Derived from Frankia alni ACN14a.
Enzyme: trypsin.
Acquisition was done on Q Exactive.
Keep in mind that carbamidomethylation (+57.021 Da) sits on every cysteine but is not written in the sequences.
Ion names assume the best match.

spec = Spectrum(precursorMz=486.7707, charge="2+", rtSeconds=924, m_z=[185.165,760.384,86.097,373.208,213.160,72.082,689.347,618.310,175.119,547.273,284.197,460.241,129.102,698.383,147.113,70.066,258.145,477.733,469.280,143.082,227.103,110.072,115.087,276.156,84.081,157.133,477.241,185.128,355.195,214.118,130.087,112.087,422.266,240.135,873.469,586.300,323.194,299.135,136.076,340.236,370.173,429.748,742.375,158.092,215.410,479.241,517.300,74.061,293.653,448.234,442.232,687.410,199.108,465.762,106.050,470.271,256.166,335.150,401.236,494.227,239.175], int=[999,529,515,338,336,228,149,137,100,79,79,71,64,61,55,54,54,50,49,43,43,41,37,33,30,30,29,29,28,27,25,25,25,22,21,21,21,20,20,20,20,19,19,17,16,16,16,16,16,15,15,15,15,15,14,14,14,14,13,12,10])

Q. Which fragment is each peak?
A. y1 +K 147.113, y2 +E 276.156, y3 +P 373.208, y4 +S 460.241, y5 +S 547.273, y6 +A 618.310, y7 +A 689.347, y8 +A 760.384, y9 +I 873.469, b2 +VI 213.160, b3 +A 284.197, y1-H2O 129.102, y1-NH3 130.087, y2-H2O 258.145, y3-H2O 355.195, y4-H2O 442.232, y8-H2O 742.375, a2 185.165, int AA-CO 115.087, int AA 143.082, int IA-CO 157.133, int IA 185.128, int PE-CO 199.108, int AAA 214.118, int PE 227.103, int IAA 256.166, P immonium 70.066, V immonium 72.082, K-NH3 immonium 84.081, L/I immonium 86.097

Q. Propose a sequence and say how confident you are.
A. VIAAASSPEK
Probability correct: 0.99